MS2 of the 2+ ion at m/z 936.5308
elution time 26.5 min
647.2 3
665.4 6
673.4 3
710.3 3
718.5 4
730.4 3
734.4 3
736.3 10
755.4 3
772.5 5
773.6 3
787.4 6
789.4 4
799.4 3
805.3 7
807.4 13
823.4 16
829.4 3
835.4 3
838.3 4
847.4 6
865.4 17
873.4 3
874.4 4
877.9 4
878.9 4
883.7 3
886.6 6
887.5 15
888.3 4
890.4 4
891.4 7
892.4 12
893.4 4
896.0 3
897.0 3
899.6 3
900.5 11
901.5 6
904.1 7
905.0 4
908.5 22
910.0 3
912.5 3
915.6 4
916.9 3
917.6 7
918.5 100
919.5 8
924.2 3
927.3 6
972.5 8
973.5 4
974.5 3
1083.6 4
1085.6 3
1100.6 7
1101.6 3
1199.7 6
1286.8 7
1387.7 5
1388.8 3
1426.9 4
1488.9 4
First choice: KAALTTSVQGQGGAGVTVVK, almost certain, 99%
Mods: none
Formula: C80H142N24O27
Precursor error: -0.3 ppm
Matched intensity: 21%
Cleavages seen: 8 of 19
Species: Chlamydomonas reinhardtii
Observed mass: 1871.047 Da
Interpreted peaks:
* 730.4 = y8
* 787.4 = y9
* 915.6 = y10
* 972.5 = y11
* 1100.6 = y12
* 1387.7 = y15
* 1488.9 = y16
* 772.5 = b8
* 900.5 = b9
* 1085.6 = b11
* 1426.9 = b16
* 1083.6 = y12-17
* 755.4 = b8-17
* 736.3 = y16-18^2+ or y16-17^2+
* 773.6 = b8 iso1
* 901.5 = b9 iso1
* 973.5 = y11 iso1
* 1101.6 = y12 iso1
* 1388.8 = y15 iso1

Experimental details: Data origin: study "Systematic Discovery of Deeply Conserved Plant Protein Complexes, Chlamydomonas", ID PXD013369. Species sampled: Chlamydomonas reinhardtii. Experimental condition: run type: fraction series; material: whole cells; fraction: 50. Digestion of the proteins employed trypsin. Spectra were acquired by CID fragmentation. Fragment masses are of low resolution, good to about 0.5 m/z.